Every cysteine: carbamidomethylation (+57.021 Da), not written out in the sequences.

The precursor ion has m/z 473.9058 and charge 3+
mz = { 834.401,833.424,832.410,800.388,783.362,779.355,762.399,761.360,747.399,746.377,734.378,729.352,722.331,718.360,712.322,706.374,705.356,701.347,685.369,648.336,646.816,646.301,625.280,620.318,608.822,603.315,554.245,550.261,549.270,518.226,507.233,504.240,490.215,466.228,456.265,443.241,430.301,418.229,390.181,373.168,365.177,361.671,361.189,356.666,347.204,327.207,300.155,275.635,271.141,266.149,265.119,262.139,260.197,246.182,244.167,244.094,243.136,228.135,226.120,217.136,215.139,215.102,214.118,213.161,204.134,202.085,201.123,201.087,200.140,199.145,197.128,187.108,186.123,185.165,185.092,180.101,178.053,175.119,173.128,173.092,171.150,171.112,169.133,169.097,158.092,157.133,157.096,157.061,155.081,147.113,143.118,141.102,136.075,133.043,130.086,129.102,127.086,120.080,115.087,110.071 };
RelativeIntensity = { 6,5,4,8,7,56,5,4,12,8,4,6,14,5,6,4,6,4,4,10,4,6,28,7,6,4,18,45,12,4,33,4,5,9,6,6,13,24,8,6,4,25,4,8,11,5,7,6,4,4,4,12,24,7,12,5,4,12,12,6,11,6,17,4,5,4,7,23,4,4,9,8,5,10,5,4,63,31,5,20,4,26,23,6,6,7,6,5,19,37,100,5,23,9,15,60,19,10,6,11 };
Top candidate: KDRVDDALCATR
Confidence in the match: 90%
Elemental formula: C56H98N20O21S
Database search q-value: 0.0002
Neutral mass: 1418.696 Da
Residues the ladder does not order: D2-D6, A10-T11
What each peak is: imm. C(cam) 133.043 | y1-NH3 158.092 | y1 175.119 | b2-H2O 226.120 | y3 347.204 | b6-NH3 2+ 356.666 | b6 2+ 365.177 | y4 507.233 | y5 620.318 | y11 2+ 646.301 | b6-NH3 712.322 | b6 729.352 | b7-NH3 783.362 | b7 800.388

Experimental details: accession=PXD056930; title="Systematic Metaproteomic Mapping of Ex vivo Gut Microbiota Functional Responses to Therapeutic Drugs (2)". The sample: organism: human gut metagenome; material: feces (ex vivo cultured gut microbiota). Protease: trypsin. Tandem mass spectra were obtained on Orbitrap Exploris 480 by means of HCD fragmentation.